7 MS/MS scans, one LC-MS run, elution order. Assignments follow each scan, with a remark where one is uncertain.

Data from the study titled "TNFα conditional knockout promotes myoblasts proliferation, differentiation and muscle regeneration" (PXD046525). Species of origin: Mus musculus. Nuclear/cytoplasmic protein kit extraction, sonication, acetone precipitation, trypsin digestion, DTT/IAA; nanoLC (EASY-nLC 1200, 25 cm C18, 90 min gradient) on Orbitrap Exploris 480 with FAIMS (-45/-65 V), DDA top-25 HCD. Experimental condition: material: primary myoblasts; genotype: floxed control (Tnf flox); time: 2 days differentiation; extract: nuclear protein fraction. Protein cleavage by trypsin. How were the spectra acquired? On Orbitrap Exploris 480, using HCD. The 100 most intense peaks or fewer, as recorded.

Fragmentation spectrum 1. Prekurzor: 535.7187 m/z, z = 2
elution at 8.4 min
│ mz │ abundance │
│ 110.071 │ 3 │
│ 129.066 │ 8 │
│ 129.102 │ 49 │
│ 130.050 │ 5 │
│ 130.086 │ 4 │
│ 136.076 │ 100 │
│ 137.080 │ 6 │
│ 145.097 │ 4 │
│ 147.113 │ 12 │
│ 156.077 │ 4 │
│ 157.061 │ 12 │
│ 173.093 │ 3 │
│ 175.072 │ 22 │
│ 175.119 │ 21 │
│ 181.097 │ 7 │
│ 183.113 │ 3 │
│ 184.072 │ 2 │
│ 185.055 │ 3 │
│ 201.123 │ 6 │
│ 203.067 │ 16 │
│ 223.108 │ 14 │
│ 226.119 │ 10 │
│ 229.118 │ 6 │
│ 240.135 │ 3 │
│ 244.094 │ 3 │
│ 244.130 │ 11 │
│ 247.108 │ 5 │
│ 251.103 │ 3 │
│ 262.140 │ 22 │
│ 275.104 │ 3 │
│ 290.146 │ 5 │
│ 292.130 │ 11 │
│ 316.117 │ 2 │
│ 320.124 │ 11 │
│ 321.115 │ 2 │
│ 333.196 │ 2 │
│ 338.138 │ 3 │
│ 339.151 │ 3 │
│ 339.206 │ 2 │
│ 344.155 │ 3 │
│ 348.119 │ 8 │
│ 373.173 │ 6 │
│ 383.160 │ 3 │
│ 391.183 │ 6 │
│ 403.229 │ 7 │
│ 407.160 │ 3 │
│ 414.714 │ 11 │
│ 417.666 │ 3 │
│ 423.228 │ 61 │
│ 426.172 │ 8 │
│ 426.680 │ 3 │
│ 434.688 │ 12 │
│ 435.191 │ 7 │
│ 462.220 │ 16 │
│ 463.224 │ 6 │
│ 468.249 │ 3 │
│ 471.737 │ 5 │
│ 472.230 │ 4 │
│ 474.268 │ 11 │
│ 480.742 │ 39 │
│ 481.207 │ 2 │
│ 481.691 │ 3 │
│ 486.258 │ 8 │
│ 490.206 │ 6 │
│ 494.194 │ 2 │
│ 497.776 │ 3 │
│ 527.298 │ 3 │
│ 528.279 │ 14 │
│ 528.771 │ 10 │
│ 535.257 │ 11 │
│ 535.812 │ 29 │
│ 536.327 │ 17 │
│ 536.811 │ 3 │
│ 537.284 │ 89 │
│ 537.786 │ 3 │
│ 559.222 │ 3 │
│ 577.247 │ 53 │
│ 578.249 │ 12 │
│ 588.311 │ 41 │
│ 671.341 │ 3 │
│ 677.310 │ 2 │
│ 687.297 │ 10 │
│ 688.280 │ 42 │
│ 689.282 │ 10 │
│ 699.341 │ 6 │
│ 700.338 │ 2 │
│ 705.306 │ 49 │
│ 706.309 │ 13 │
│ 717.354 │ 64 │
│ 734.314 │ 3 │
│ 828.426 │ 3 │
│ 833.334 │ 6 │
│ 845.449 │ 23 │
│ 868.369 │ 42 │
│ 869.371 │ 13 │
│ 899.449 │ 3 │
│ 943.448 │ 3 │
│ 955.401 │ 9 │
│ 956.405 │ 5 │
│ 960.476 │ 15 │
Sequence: N(deam)SYQDAEDK
Confidence in the match: 0.99
Precursor error: +2.7 ppm | Organism: Mus musculus
Peak labels:
y1+	147.113
y2+	262.140
y3+	391.183
y4+	462.220
y5+	577.247
y6+	705.306
y7+	868.369
y7++	434.688
y8+	955.401
b2+	203.067
b4+	494.194
y1-H2O+	129.102
y1-NH3+	130.086
y2-H2O+	244.130
y3-H2O+	373.173
y6-H2O+	687.297
y6-NH3+	688.280
y6-H2O++	344.155
y7-NH3++	426.172
b2-H2O+	185.055
b3-H2O+	348.119
a2+	175.072
a3+	338.138
internal SY-CO	223.108
internal QD	244.094
internal SY	251.103
internal YQ	292.130
internal DAE	316.117
internal YQD	407.160
imm. Y	136.076
imm. Y iso1	137.080
y7++ iso1	435.191
y4+ iso1	463.224
y5+ iso1	578.249
y6-NH3+ iso1	689.282
y6+ iso1	706.309
y7+ iso1	869.371
y8+ iso1	956.405

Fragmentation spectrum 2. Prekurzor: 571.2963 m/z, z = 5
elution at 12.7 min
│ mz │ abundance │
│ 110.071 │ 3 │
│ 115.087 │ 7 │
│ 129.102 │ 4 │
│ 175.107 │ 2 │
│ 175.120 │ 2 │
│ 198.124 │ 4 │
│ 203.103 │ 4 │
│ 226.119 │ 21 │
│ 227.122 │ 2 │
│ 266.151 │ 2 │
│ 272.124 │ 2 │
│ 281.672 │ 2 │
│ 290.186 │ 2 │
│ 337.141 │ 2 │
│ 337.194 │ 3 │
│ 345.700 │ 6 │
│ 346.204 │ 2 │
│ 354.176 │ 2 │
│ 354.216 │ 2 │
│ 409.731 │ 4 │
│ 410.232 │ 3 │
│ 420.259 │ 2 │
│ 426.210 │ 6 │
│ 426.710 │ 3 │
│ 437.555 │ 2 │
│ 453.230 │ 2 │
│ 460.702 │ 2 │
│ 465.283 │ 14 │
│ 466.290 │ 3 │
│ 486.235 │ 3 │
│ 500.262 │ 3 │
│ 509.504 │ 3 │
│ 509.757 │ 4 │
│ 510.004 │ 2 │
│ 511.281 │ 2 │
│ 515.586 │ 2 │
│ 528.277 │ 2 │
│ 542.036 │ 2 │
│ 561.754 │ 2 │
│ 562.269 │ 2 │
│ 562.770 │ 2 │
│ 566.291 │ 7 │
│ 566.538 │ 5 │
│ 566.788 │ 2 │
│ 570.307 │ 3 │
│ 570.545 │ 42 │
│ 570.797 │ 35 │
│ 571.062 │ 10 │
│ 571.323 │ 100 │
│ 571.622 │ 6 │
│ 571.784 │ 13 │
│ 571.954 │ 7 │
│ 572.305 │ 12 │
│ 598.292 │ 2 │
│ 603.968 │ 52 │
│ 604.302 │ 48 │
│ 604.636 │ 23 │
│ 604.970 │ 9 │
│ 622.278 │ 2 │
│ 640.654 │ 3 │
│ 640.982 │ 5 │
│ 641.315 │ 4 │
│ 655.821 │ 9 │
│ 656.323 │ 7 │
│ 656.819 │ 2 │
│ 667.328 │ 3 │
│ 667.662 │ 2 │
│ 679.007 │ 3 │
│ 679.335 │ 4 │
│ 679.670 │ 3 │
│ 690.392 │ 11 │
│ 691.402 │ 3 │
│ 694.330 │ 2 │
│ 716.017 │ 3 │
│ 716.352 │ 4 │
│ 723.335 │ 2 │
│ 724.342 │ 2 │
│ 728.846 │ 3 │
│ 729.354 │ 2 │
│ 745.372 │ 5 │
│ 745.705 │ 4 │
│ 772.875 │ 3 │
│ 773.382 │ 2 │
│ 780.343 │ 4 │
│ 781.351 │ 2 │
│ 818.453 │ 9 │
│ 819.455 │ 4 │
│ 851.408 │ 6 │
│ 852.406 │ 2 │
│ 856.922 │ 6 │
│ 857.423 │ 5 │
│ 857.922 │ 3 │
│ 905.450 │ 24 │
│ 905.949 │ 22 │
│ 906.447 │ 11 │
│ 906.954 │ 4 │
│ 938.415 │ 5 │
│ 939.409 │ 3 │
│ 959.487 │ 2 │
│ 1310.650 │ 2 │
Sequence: KPPAAPQQPQPPAPHPPQHPQN(deam)QAHR
Confidence in the match: 0.95
Precursor error: +2.5 ppm | Organism: Mus musculus
Peak labels:
y1+	175.120
y4+	511.281
y7+	851.408
y7++	426.210
y11+	1310.650
y11++	655.821
y11+++	437.555
y13++	772.875
y13+++	515.586
y15++	856.922
y16++	905.450
y16+++	603.968
y18+++	679.007
b5+	465.283
b6++	281.672
b7+	690.392
b7++	345.700
b8+	818.453
b8++	409.731
internal PQ-CO	198.124
internal PQ	226.119
internal PPA	266.151
internal PQQ	354.176
internal PPAPH	500.262
imm. H	110.071
internal PQ iso1	227.122
b7++ iso1	346.204
b8++ iso1	410.232
y7++ iso1	426.710
b5+ iso1	466.290
y16+++ iso1	604.302
y16+++ iso2	604.636
y16+++ iso3	604.970
y11++ iso1	656.323
y11++ iso2	656.819
y18+++ iso1	679.335
y18+++ iso2	679.670
y13++ iso1	773.382
b8+ iso1	819.455
y7+ iso1	852.406
y15++ iso1	857.423
y15++ iso2	857.922
y16++ iso1	905.949
y16++ iso2	906.447
y16++ iso3	906.954

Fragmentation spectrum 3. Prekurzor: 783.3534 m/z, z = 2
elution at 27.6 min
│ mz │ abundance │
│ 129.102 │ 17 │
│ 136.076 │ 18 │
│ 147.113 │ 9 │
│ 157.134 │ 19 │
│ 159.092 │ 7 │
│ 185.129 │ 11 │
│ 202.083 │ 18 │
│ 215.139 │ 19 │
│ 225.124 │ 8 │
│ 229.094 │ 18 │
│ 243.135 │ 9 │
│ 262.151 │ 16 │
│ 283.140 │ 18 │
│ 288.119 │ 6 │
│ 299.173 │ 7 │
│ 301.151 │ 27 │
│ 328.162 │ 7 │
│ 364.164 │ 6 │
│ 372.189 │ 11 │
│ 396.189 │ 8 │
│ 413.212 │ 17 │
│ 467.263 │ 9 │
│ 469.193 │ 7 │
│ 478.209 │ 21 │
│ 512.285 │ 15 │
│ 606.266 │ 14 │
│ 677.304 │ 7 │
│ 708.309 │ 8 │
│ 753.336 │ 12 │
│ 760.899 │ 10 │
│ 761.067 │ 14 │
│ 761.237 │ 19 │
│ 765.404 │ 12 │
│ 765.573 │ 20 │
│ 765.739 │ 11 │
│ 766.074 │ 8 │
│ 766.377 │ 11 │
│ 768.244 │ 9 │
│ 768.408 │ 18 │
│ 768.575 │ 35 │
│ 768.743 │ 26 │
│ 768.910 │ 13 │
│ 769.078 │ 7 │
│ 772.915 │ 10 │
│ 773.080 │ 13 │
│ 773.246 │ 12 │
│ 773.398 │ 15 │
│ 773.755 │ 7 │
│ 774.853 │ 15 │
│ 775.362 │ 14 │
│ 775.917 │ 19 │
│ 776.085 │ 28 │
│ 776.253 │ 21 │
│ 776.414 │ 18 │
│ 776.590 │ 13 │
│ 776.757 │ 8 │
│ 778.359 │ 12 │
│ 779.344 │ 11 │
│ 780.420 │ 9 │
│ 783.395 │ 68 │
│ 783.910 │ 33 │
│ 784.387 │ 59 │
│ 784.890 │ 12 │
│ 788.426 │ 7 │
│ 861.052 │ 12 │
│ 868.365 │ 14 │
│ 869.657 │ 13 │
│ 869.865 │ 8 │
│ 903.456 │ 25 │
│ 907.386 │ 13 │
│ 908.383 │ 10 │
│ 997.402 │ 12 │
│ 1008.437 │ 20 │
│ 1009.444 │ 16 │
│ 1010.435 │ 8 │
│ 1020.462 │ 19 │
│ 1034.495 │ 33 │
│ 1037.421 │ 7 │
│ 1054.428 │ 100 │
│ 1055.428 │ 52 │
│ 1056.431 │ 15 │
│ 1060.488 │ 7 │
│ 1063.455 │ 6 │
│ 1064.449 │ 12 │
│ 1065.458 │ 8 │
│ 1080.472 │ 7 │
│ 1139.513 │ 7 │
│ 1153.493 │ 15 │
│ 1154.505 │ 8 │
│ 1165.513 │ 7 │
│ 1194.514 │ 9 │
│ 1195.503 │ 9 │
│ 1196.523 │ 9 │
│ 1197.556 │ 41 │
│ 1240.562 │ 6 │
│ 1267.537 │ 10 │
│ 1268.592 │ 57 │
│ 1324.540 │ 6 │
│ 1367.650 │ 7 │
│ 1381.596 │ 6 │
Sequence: ALNNVGEDFQGGGC(cam)K
Confidence in the match: 0.99
Precursor error: -1.1 ppm | Organism: Mus musculus
Peak labels:
y1+	147.113
y3+	364.164
y5+	478.209
y6+	606.266
y7+	753.336
y8+	868.365
y9+	997.402
y10+	1054.428
y11+	1153.493
y12+	1267.537
y13+	1381.596
b2+	185.129
b3+	299.173
b4+	413.212
b5+	512.285
y1-H2O+	129.102
b4-NH3+	396.189
a2+	157.134
precursor-NH3++	774.853
internal NNV	328.162
precursor-NH3++ iso1	775.362
y10+ iso1	1055.428
y10+ iso2	1056.431
y11+ iso1	1154.505

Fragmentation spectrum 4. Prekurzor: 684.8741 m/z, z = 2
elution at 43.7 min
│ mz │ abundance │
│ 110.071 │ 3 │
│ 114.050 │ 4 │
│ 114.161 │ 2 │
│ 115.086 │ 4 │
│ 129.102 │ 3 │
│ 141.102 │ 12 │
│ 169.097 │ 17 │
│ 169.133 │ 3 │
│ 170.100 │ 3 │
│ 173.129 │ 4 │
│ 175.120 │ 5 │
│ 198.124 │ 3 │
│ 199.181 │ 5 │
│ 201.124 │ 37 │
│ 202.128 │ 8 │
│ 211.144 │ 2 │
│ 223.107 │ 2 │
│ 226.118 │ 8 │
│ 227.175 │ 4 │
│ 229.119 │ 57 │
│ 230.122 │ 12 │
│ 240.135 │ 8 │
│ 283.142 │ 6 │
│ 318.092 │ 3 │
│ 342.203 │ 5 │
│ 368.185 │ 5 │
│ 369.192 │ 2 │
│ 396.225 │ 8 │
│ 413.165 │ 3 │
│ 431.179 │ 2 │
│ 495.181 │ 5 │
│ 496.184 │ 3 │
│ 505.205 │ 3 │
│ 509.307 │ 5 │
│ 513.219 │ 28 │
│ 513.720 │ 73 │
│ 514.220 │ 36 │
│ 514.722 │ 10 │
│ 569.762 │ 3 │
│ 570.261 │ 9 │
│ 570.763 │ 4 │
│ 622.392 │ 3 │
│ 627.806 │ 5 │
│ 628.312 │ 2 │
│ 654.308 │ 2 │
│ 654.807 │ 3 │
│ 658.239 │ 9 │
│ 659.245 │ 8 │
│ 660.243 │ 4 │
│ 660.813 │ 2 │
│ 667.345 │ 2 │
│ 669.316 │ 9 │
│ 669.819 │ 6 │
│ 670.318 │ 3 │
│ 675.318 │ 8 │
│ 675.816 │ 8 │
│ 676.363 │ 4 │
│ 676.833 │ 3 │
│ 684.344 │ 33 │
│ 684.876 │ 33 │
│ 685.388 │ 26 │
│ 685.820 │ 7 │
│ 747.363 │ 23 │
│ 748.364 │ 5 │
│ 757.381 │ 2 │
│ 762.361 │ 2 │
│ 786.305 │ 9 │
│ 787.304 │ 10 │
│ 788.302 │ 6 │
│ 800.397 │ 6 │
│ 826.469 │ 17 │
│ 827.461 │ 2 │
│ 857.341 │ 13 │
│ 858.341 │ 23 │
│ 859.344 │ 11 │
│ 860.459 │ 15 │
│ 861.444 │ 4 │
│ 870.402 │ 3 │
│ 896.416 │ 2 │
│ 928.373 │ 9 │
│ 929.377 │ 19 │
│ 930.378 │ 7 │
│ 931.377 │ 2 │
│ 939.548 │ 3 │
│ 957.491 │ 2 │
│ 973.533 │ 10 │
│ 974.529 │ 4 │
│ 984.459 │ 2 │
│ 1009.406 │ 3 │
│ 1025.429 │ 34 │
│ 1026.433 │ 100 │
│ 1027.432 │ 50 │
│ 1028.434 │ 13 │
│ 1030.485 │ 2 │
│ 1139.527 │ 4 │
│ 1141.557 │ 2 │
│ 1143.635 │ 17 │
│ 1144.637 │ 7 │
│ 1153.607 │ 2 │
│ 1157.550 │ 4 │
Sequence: PQGLILPESGTTR
Confidence in the match: 0.65
Peak labels:
y1+	175.120
y7+	747.363
y8+	860.459
y9+	973.533
y11+	1143.635
b2+	226.118
b3+	283.142
b4+	396.225
b5+	509.307
b6+	622.392
a2+	198.124
precursor-NH3++	676.363
precursor++	684.876
y7+ iso1	748.364
y9+ iso1	974.529
y11+ iso1	1144.637

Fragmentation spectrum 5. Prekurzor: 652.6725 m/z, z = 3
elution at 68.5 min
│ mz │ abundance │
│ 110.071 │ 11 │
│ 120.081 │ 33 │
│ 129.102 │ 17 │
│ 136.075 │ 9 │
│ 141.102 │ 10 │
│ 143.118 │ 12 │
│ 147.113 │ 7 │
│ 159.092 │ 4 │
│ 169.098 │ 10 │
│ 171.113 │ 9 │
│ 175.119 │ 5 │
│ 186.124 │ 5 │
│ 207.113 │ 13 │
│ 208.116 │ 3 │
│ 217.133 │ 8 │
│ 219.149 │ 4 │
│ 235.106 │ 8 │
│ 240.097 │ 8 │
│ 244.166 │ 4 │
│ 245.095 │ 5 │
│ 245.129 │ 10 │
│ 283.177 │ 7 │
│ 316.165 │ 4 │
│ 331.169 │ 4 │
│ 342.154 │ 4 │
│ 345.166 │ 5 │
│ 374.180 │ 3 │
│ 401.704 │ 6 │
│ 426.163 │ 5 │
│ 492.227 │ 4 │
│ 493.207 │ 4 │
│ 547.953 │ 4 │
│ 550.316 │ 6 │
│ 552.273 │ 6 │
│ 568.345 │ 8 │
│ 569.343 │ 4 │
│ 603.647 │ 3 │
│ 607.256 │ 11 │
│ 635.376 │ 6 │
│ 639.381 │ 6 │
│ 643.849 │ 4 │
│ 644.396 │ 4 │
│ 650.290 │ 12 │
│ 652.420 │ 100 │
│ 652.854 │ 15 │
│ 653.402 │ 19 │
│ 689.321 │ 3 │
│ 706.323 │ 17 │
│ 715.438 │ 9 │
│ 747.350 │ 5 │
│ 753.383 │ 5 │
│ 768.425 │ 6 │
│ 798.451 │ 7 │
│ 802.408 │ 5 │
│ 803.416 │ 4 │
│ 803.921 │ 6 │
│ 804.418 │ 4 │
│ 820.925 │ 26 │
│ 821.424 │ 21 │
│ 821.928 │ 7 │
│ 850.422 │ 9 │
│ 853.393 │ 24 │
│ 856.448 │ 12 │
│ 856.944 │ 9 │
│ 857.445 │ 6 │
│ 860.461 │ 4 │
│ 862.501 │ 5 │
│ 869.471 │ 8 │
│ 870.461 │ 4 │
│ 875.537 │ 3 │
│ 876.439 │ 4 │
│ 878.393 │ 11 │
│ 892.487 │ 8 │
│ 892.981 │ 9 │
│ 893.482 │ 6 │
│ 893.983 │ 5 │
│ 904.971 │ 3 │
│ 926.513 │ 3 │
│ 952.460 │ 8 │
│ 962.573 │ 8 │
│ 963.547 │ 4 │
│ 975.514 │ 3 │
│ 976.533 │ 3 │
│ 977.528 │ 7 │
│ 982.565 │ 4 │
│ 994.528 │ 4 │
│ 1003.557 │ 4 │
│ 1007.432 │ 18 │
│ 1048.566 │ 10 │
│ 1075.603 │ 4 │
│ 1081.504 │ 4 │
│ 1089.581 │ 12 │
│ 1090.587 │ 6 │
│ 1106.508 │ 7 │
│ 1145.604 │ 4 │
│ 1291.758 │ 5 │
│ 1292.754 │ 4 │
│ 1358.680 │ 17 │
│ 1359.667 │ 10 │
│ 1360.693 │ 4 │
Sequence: FPAPGKPGN(deam)YQYTVFLR
Confidence in the match: 0.90
Precursor error: +0.8 ppm | Organism: Mus musculus
Peak labels:
y1+	175.119
y5+	635.376
y6+	798.451
y7+	926.513
y8+	1089.581
y11+	1358.680
y14++	820.925
y15++	856.448
y16++	904.971
y16+++	603.647
b2+	245.129
b3+	316.165
b9-NH3+	850.422
a2+	217.133
internal PGK	283.177
imm. F	120.081
imm. Y	136.075
y14++ iso1	821.424
y14++ iso2	821.928
y15++ iso1	856.944
y15++ iso2	857.445
y8+ iso1	1090.587

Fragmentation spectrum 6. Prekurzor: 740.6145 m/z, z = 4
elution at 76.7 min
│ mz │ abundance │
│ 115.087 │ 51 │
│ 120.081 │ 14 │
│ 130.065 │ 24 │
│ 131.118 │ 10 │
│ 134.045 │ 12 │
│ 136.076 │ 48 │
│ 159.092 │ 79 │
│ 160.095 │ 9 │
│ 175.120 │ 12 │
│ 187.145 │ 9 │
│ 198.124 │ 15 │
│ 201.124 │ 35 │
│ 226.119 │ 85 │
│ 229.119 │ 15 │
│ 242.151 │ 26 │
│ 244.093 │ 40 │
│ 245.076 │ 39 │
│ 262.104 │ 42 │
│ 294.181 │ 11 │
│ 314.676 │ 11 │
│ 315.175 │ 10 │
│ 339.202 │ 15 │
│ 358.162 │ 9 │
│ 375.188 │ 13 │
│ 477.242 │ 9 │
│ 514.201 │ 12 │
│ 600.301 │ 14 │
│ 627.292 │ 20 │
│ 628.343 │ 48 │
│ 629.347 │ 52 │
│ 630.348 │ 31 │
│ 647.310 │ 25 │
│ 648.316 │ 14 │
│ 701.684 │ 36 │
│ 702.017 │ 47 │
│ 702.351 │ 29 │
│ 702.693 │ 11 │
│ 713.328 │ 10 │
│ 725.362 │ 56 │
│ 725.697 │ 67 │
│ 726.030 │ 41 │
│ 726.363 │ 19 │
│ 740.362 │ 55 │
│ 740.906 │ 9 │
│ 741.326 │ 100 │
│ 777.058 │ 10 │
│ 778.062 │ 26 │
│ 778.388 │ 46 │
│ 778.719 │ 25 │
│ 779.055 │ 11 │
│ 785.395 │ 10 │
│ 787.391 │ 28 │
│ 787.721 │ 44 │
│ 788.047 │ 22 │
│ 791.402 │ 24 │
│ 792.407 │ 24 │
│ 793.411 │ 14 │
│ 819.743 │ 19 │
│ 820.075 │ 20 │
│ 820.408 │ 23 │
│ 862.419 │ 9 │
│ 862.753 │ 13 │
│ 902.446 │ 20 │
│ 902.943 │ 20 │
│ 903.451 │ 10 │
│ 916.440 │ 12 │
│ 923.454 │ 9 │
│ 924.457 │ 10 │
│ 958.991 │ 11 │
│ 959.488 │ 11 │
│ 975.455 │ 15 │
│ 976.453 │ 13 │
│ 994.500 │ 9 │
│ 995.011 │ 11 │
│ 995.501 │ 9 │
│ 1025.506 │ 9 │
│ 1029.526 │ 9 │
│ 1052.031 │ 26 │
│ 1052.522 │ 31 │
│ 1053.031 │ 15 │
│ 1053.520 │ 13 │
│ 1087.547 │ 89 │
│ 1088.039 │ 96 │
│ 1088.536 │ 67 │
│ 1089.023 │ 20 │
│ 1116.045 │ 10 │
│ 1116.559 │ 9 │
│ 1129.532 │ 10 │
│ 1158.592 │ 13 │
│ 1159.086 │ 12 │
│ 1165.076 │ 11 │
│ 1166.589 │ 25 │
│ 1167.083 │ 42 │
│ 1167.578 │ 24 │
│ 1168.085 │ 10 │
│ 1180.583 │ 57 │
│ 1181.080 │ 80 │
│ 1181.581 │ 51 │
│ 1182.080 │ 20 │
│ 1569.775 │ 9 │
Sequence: ISLFLHNSEVYHEPHIADAWPQLQD
Confidence in the match: 0.99
Precursor error: -0.4 ppm | Organism: Mus musculus
Peak labels:
y1+	134.045
y2+	262.104
y3+	375.188
y5+	600.301
y11++	647.310
b2+	201.124
b13+	1569.775
b13++	785.395
b15++	902.446
b16++	958.991
b17++	994.500
b18++	1052.031
b18+++	701.684
b19++	1087.547
b19+++	725.362
b20++	1180.583
b20+++	787.391
b21+++	819.743
b22+++	862.419
y2-H2O+	244.093
y2-NH3+	245.076
y3-NH3+	358.162
internal PQ-CO	198.124
internal PQ	226.119
internal EV	229.119
internal QL	242.151
internal PQL	339.202
imm. F	120.081
imm. Y	136.076
imm. W	159.092
imm. W iso1	160.095
b18+++ iso1	702.017
b18+++ iso2	702.351
b19+++ iso1	725.697
b19+++ iso2	726.030
b19+++ iso3	726.363
b20+++ iso1	787.721
b21+++ iso1	820.075
b21+++ iso2	820.408
b22+++ iso1	862.753
b15++ iso1	902.943
b15++ iso2	903.451
b16++ iso1	959.488
b20++ iso1	1181.080
b20++ iso2	1181.581
b20++ iso3	1182.080

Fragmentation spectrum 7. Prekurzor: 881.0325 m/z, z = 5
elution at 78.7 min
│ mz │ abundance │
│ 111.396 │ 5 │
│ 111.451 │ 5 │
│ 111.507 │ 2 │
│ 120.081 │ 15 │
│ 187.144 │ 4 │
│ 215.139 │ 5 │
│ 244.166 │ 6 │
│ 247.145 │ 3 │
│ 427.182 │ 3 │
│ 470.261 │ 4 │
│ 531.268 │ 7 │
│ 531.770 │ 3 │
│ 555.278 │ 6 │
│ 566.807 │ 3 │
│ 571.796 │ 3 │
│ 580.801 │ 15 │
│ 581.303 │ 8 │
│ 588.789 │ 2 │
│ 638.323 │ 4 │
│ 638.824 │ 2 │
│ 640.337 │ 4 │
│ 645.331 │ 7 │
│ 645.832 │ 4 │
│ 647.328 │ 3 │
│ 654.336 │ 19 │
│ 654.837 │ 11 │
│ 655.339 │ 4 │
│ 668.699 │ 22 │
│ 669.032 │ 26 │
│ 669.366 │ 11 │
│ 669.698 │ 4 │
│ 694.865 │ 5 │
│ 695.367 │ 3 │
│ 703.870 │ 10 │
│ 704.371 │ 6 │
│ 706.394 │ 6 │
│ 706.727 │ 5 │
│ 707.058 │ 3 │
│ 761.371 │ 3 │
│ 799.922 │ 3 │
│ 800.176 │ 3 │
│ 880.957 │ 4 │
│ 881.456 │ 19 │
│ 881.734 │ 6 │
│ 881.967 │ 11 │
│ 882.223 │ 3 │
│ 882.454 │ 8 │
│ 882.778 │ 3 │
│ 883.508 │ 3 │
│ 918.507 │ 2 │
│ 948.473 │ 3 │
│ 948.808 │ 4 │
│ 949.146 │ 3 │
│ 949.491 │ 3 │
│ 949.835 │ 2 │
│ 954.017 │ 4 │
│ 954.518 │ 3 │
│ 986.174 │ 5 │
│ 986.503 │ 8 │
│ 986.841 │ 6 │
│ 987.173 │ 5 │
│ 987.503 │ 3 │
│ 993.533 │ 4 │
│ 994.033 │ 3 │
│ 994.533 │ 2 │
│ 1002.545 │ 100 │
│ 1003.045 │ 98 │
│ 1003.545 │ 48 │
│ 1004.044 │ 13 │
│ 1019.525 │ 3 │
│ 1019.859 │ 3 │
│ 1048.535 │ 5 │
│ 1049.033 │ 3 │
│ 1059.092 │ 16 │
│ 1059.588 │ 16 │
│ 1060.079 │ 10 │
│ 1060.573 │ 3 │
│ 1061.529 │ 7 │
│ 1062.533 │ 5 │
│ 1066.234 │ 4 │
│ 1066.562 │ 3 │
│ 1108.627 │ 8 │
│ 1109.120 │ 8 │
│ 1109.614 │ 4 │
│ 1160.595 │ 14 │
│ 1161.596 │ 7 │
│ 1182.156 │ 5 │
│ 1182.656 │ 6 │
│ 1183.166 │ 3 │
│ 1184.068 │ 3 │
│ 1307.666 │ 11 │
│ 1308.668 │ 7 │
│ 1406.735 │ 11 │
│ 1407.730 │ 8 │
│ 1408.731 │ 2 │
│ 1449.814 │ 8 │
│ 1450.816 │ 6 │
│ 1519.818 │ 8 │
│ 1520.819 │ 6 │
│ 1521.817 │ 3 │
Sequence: EM(ox)DIVVHTLSTYPELNSSIKMEVGIEDC(cam)LHIEFEYNK isolated at M+2
Confidence in the match: 0.40
Other candidates: EMDIVVHTLSTYP(ox)ELNSSIKMEVGIEDC(cam)LHIEFEYNK isolated at M+2 (confidence 0.10)
Peak labels for the first candidate:
y19++	1184.068
imm. F	120.081